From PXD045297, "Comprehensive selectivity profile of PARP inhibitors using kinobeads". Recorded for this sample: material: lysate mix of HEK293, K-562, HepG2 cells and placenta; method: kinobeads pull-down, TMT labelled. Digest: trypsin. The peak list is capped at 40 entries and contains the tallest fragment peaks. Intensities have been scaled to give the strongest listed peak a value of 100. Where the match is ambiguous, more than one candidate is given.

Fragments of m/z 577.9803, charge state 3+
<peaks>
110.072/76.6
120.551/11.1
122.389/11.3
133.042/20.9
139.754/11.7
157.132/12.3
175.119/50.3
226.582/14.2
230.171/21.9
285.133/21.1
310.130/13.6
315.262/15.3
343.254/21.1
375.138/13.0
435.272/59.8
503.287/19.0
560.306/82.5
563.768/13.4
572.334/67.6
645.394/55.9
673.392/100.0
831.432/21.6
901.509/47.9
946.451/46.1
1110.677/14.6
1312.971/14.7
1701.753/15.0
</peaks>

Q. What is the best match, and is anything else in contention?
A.
- (+229.16)-LC(+57.02)GLIDC(+57.02)VHFLR, probability 0.99

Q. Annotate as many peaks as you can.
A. 175.119 [y1], 435.272 [y3], 572.334 [y4], 831.432 [y6], 946.451 [y7], 343.254 [b1], 503.287 [b2], 560.306 [b3], 673.392 [b4], 901.509 [b6], 315.262 [a1], 645.394 [a4], 285.133 [internal-HF], 110.072 [immonium H], 133.042 [immonium C(cam)], 230.171 [tag ion]

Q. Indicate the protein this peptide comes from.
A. Leucine-rich repeat serine/threonine-protein kinase 2 (LRRK2, Q5S007), residues 2383 to 2394.

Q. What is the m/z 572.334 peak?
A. The peak at m/z 572.334 is assigned to y4, which represents the last 4 residues (HFLR), charge 1+.

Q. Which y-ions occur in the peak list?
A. y1, y3, y4, y6 and y7.

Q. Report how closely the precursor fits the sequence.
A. Since the calculated m/z is 577.9794, the error works out to +1.6 ppm.